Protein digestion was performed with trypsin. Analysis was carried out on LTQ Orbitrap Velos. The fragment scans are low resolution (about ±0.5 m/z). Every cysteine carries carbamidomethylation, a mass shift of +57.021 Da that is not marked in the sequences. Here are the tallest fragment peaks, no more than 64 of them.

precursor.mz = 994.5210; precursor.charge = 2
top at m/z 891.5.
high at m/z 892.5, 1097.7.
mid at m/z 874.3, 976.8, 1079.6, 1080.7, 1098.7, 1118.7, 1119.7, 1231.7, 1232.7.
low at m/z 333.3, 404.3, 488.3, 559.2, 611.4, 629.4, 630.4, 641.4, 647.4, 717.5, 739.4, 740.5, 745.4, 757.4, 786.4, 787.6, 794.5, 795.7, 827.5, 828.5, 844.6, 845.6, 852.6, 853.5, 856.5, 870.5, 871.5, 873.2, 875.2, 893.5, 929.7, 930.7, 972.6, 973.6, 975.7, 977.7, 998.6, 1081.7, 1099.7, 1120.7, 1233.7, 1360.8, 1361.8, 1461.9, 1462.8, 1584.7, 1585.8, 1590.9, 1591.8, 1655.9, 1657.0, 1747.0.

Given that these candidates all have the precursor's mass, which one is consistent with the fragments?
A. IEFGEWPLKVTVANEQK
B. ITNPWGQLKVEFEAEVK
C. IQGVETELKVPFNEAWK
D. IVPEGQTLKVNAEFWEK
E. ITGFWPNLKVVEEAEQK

Candidate C. The b and y ion matches total 4 for A, 1 for B, 21 for C, 1 for D and 4 for E.

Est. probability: 0.99
Assigned peaks: 333.3 y2; 404.3 y3; 611.4 b6-NH3; 629.4 y5-H2O; 647.4 y5; 739.4 b7-H2O; 757.4 b7; 794.5 y6; 845.6 y14^2; 852.6 b8-H2O; 870.5 b8; 871.5 b8 13C; 874.3 y15^2; 891.5 y7; 892.5 y7 13C; 972.6 y8-H2O; 998.6 b9; 1079.6 b10-H2O; 1097.7 b10; 1098.7 b10 13C; 1118.7 y9; 1119.7 y9 13C; 1231.7 y10; 1232.7 y10 13C; 1360.8 y11; 1361.8 y11 13C; 1461.9 y12; 1462.8 y12 13C; 1590.9 y13; 1591.8 y13 13C; 1655.9 b15; 1747.0 y15